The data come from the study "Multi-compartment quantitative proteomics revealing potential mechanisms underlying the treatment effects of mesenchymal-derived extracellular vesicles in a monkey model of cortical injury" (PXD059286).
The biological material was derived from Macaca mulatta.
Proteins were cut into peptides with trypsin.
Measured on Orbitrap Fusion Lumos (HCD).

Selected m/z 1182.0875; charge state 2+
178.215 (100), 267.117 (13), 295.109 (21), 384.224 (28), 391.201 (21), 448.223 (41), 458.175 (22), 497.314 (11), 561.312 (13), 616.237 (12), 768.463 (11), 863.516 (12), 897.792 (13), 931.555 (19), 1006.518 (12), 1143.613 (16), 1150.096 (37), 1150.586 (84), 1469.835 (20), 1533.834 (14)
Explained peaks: {"391.201": "y3 +PM[Oxidation]K", "448.223": "y4 +G", "561.312": "y5 +I", "1533.834": "y14", "295.109": "b2 +MY", "458.175": "b3 +Y", "616.237": "b5 +SA", "384.224": "y4-CH4SO", "768.463": "y8-CH4SO", "1469.835": "y14-CH4SO", "267.117": "a2"}
Peptide: MYYSAVDPTKDIFTGLIGPM[Oxidation]K
Probability correct: 0.90
PTMs: oxidation on M20 | Calculated mass: 2362.1589 Da | Mass error: +0.7 ppm | Cleavages seen: 7 of 20 | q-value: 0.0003